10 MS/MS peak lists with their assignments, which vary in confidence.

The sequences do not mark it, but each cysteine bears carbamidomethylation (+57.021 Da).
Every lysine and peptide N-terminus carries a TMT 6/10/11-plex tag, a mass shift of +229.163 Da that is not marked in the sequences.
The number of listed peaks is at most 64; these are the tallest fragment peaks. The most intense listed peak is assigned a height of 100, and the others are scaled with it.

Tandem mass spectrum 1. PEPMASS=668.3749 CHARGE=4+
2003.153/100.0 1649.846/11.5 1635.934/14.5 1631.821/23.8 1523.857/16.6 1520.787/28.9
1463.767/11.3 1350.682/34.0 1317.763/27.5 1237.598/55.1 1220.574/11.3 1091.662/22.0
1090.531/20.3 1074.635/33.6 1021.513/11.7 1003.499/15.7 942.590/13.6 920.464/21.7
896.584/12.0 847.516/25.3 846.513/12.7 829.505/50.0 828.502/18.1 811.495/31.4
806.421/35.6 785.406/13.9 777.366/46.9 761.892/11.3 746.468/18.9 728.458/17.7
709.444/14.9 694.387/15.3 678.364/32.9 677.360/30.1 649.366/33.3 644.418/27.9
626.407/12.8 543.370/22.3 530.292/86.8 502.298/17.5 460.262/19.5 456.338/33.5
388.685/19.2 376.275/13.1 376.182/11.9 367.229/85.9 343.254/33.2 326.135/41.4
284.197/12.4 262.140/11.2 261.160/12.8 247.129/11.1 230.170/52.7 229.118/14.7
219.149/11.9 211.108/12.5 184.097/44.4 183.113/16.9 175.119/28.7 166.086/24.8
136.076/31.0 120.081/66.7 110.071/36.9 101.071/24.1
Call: FVVTGSKDETIHIYDMK [low, 60%]; anything else [low, 40%]
Neutral mass: 2669.470 Da
Fragment annotation: 110.071 [immonium H]; 120.081 [immonium F]; 136.076 [immonium Y]; 230.170 [cleaved tag]; 376.275 [y1]; 785.406 [y4]; 1635.934 [b11]

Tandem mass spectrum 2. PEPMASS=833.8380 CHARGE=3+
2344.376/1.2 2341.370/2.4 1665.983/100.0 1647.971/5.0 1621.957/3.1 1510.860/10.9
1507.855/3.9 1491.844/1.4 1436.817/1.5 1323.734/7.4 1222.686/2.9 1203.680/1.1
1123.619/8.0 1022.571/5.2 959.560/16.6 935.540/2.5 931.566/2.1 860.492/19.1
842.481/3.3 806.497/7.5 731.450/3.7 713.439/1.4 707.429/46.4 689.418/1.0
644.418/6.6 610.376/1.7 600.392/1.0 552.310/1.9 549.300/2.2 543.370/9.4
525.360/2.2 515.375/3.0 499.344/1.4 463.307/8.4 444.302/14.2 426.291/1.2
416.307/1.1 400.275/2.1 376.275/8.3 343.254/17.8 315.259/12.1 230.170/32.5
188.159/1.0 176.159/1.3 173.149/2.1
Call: DKFSFDLGKGEVIK [low, 60%]; anything else [low, 40%]
Neutral mass: 2498.492 Da
Fragment annotation: 230.170 [cleaved tag]; 376.275 [y1]

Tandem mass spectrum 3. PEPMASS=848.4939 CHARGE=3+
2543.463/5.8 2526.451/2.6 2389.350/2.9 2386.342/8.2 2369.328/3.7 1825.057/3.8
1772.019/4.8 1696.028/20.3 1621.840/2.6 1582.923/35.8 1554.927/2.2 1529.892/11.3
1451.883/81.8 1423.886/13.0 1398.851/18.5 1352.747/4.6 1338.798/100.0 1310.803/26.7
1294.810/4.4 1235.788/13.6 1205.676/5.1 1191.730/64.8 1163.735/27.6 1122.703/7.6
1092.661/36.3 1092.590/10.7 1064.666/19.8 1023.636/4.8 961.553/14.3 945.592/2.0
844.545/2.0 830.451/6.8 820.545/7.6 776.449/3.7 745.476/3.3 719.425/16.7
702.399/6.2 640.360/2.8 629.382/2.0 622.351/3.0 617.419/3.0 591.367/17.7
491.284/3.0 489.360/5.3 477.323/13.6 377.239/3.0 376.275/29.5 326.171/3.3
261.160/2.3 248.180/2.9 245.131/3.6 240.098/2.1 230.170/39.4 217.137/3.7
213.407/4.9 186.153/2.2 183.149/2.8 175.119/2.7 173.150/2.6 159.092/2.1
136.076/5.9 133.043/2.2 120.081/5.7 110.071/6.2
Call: FNKPFVFLMIEQNTK [very high, 99%]
Precursor error: +0.3 ppm
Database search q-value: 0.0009
Neutral mass: 2542.460 Da
Order not fixed by the main ion series: K3-P4, I10-E11
Fragment annotation: 120.081 [immonium F]; 217.137 [int. LM-CO]; 230.170 [cleaved tag]; 245.131 [int. LM]; 261.160 [int. FL]; 376.275 [y1]; 377.239 [b1]; 477.323 [y2]; 491.284 [b2]; 591.367 [y3]; 702.399 [y4-NH3]; 719.425 [y4]; 820.545 [a3]; 830.451 [y5-H2O]; 945.592 [b4]; 961.553 [y6]; 1064.666 [a5]; 1092.590 [y7]; 1092.661 [b5]; 1163.735 [a6]; 1191.730 [b6]; 1205.676 [y8]; 1310.803 [a7]; 1338.798 [b7]; 1352.747 [y9]; 1423.886 [a8]; 1451.883 [b8]; 1554.927 [a9]; 1582.923 [b9]; 1825.057 [b11]; 2543.463 [precursor]

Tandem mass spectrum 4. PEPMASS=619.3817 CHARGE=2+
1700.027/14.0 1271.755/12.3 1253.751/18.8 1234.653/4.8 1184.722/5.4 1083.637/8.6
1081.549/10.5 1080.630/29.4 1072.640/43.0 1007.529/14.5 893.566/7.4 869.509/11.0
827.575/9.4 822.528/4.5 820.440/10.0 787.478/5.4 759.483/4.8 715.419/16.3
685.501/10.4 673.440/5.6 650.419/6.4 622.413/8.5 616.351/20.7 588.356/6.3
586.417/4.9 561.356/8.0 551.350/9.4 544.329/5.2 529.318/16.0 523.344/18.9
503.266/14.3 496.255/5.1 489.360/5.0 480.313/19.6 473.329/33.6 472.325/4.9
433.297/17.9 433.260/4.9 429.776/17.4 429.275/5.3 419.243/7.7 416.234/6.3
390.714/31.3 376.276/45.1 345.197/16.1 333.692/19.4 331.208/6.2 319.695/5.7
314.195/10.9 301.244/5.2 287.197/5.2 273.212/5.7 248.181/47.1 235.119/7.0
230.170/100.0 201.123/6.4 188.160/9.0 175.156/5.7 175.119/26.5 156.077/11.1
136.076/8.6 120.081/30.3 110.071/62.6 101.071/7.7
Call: DASLVFK [very high, 99%]
Precursor error: +0.4 ppm
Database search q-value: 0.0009
Neutral mass: 1236.749 Da
Order not fixed by the main ion series: none
Fragment annotation: 120.081 [immonium F]; 230.170 [cleaved tag]; 345.197 [b1]; 376.276 [y1]; 416.234 [b2]; 503.266 [b3]; 523.344 [y2]; 588.356 [a4]; 616.351 [b4]; 622.413 [y3]; 715.419 [b5]; 822.528 [y5]; 893.566 [y6]

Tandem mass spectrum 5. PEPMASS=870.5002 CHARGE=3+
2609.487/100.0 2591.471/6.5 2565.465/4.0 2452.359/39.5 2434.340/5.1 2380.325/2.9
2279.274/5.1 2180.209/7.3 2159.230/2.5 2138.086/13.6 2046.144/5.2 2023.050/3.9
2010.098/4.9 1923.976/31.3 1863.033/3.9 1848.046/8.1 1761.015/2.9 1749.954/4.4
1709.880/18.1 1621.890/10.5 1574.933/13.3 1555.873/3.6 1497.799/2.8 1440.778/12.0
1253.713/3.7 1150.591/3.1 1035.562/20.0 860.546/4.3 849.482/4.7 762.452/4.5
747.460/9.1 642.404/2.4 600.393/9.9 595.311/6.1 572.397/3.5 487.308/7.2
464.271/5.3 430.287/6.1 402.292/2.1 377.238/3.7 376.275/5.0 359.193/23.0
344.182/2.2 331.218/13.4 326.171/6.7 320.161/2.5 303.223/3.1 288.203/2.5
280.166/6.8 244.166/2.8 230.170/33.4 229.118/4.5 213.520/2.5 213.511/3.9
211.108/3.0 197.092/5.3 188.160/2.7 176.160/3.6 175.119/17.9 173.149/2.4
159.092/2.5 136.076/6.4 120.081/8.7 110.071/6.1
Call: TVGLFLQGGKDWSPTLYIR [very high, 99%]
Precursor error: +0.2 ppm
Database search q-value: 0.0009
Neutral mass: 2608.479 Da
Order not fixed by the main ion series: G8-K10, P14-T15
Fragment annotation: 120.081 [immonium F]; 136.076 [immonium Y]; 159.092 [immonium W]; 175.119 [y1]; 230.170 [cleaved tag]; 288.203 [y2]; 303.223 [a1]; 331.218 [b1]; 402.292 [a2]; 430.287 [b2]; 487.308 [b3]; 572.397 [a4]; 600.393 [b4]; 747.460 [b5]; 762.452 [y6]; 849.482 [y7]; 860.546 [b6]; 1035.562 [y8]; 1150.591 [y9]; 1574.933 [b11]; 1621.890 [y12]; 1749.954 [y13]; 1761.015 [b12]; 1848.046 [b13]; 1863.033 [y14]; 2010.098 [y15]; 2046.144 [b15]; 2159.230 [b16]; 2180.209 [y17]; 2279.274 [y18]; 2609.487 [precursor]

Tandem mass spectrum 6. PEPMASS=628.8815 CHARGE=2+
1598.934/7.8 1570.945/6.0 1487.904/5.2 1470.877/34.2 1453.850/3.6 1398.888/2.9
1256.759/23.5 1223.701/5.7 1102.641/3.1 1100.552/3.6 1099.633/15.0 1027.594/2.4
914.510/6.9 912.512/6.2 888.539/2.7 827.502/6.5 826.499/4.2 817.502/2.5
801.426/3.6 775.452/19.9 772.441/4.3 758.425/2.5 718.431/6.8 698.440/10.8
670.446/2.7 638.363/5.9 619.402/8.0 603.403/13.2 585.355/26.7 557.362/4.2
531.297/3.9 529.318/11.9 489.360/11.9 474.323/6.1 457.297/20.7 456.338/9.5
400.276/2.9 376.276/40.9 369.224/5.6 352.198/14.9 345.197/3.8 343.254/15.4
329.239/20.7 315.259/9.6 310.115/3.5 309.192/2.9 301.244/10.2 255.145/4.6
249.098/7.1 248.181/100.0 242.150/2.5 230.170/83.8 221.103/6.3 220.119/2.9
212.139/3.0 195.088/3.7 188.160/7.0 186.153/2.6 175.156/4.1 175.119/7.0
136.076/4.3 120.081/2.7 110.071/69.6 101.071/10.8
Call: IIYPTAPPR [high, 90%]
Precursor error: -0.6 ppm
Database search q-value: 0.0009
Neutral mass: 1255.748 Da
Order not fixed by the main ion series: P4-T5
Fragment annotation: 136.076 [immonium Y]; 175.119 [y1]; 230.170 [cleaved tag]; 255.145 [y2-NH3]; 315.259 [a1]; 343.254 [b1]; 352.198 [y3-NH3]; 369.224 [y3]; 456.338 [b2]; 619.402 [b3]; 638.363 [y6]; 698.440 [b4-H2O]; 801.426 [y7]; 817.502 [b5]; 888.539 [b6]; 914.510 [y8]; 1256.759 [precursor]

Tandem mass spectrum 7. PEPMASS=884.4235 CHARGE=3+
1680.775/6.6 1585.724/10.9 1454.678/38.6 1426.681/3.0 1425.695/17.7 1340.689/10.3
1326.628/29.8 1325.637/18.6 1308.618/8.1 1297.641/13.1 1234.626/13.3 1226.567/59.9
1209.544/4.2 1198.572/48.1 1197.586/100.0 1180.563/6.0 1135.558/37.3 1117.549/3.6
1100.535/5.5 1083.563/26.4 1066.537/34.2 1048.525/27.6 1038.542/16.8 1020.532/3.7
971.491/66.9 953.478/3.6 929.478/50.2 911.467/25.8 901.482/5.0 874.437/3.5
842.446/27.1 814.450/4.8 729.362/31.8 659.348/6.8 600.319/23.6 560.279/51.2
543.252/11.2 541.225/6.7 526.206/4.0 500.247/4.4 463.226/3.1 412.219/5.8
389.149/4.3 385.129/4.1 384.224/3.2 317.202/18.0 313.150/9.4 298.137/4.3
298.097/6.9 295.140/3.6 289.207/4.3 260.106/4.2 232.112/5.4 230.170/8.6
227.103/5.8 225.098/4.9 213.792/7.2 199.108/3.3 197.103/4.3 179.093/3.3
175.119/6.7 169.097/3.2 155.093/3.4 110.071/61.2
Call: SPADELSHCVEPEPSQVPGGSSR [very high, 99%]
Precursor error: -0.3 ppm
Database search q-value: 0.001
Neutral mass: 2650.249 Da
Order not fixed by the main ion series: P2-D4, S15-Q16, G19-S22
Fragment annotation: 110.071 [immonium H]; 169.097 [int. PA]; 175.119 [y1]; 197.103 [int. SH-CO]; 199.108 [int. EP-CO]; 225.098 [int. SH]; 227.103 [int. EP]; 230.170 [cleaved tag]; 232.112 [int. CV-CO]; 260.106 [int. CV]; 289.207 [a1]; 295.140 [int. PSQ-H2O]; 298.097 [int. HC]; 313.150 [int. PSQ]; 317.202 [b1]; 385.129 [int. SHC]; 389.149 [int. CVE]; 412.219 [int. PSQV]; 463.226 [y5]; 526.206 [int. HCVE]; 543.252 [y6-NH3]; 560.279 [y6]; 600.319 [b4]; 659.348 [y7]; 729.362 [b5]; 814.450 [a6]; 842.446 [b6]; 874.437 [y9]; 901.482 [a7]; 911.467 [b7-H2O]; 929.478 [b7]; 953.478 [y10-H2O]; 971.491 [y10]; 1038.542 [a8]; 1048.525 [b8-H2O]; 1066.537 [b8]; 1100.535 [y11]; 1180.563 [y12-NH3]; 1197.586 [y12]; 1198.572 [a9]; 1226.567 [b9]; 1297.641 [a10]; 1308.618 [y13-H2O]; 1325.637 [b10]; 1326.628 [y13]; 1425.695 [y14]; 1426.681 [a11]; 1454.678 [b11]; 1585.724 [y15]; 1680.775 [b13]

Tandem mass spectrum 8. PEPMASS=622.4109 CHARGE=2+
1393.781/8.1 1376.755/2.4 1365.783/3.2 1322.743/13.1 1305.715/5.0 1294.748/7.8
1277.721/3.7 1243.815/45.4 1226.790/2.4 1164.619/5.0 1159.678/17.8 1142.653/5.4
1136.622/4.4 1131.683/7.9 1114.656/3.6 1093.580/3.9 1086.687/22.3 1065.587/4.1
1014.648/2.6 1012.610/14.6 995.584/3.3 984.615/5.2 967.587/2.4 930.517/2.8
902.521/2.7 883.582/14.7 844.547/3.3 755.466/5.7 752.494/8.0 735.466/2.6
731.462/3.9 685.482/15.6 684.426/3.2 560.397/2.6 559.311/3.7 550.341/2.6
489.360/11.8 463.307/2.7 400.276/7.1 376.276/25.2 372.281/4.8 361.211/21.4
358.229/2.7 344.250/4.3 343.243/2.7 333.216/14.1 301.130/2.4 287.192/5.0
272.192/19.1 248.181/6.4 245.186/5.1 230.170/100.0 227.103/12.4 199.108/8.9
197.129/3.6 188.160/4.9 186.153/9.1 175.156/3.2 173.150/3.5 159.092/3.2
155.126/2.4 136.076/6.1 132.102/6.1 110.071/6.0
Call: GILGNAIK [high, 90%]
Precursor error: +0.6 ppm
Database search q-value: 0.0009
Neutral mass: 1242.807 Da
Order not fixed by the main ion series: G4-N5
Fragment annotation: 230.170 [cleaved tag]; 287.192 [b1]; 372.281 [a2]; 376.276 [y1]; 400.276 [b2]; 489.360 [y2]; 560.397 [y3]; 684.426 [b5]; 731.462 [y5]; 755.466 [b6]; 844.547 [y6]; 1243.815 [precursor]

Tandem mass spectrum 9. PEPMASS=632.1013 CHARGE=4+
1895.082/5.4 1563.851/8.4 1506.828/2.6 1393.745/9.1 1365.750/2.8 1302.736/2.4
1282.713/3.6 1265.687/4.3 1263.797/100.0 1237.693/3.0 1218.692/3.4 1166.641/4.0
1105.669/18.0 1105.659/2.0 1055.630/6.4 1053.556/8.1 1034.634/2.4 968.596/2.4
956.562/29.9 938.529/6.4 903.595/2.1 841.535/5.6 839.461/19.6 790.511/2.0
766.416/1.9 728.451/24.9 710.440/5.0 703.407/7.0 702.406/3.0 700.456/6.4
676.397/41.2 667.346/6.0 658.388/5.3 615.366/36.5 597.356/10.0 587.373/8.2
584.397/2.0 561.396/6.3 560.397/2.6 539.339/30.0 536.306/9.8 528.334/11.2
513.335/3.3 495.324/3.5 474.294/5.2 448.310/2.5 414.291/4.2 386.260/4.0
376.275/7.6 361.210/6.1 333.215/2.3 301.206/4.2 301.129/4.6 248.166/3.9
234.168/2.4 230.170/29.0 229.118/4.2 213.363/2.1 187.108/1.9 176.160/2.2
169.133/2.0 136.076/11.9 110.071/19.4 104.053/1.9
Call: QLILVGDHCQLGPVVMCK [high, 90%]
Precursor error: +1.1 ppm
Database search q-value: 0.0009
Neutral mass: 2524.376 Da
Order not fixed by the main ion series: Q1-I3, L4-D7, P13-V14
Fragment annotation: 104.053 [immonium M]; 110.071 [immonium H]; 230.170 [cleaved tag]; 376.275 [y1]; 536.306 [y2]; 584.397 [b3]; 667.346 [y3]; 766.416 [y4]; 968.596 [b7]; 1105.659 [b8]; 1237.693 [a9]; 1265.687 [b9]; 1365.750 [a10]; 1393.745 [b10]; 1506.828 [b11]; 1563.851 [b12]

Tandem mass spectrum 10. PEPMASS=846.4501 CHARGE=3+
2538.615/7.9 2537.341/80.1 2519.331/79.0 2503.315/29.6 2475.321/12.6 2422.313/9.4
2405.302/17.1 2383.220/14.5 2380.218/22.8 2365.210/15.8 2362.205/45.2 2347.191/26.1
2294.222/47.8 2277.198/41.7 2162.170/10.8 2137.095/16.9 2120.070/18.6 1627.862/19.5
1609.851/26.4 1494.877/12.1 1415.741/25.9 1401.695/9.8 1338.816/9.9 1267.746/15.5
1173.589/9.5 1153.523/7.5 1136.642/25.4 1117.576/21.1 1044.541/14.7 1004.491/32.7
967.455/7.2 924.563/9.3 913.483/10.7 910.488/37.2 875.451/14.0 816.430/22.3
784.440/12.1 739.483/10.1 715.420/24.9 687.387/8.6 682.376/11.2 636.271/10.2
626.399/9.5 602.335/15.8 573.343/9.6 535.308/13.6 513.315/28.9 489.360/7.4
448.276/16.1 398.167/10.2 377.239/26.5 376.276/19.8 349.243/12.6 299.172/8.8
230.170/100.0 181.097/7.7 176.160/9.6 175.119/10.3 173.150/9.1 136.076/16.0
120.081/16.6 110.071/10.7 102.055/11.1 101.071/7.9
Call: TLENELDELDPDNALLPAGLR [high, 90%]
Precursor error: +2.4 ppm
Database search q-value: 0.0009
Neutral mass: 2536.328 Da
Order not fixed by the main ion series: T1-E3, L6-D7, L9-D10, P11-D12, N13-A14, P17-L20
Fragment annotation: 102.055 [immonium E]; 175.119 [y1]; 230.170 [cleaved tag]; 513.315 [y5]; 573.343 [b3]; 626.399 [y6]; 687.387 [b4]; 739.483 [y7]; 816.430 [b5]; 924.563 [y9]; 1044.541 [b7]; 1136.642 [y11]; 1173.589 [b8]; 1401.695 [b10]; 2537.341 [precursor]

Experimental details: The sample was sourced from Homo sapiens. Proteins were subjected to digestion with trypsin. Spectra from Q Exactive HF-X. Multiply charged fragments may be listed at their singly charged m/z, since the data were charge-deconvoluted.